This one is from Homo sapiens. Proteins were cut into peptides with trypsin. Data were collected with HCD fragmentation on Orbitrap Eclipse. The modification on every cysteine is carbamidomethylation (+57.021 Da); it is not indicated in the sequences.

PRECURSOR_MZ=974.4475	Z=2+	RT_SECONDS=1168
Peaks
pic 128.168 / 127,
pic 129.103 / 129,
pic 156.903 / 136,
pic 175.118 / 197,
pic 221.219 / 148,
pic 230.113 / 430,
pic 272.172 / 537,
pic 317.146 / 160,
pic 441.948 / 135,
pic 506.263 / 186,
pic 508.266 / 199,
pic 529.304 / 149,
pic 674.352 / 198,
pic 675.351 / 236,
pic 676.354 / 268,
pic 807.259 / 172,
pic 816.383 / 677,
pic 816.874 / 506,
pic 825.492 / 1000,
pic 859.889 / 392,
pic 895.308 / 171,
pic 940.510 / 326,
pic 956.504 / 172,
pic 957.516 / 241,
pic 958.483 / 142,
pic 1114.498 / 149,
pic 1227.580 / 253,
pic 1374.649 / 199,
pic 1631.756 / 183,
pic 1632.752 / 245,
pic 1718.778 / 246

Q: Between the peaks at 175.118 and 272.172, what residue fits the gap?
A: A difference of 97.054 is observed; it matches proline (P), residue mass 97.053.

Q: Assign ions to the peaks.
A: 825.492 y7, 816.383 y14++, 272.172 y2, 230.113 b2, 859.889 y15++, 940.510 y8, 1227.580 y11, 1718.778 y15, 1632.752 y14 isotope, 1374.649 y12, 175.118 y1, 1631.756 y14, 317.146 b3, 529.304 y4

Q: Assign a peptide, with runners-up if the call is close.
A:
#1 TQSPCFGDDDPAKKEPR (0.99)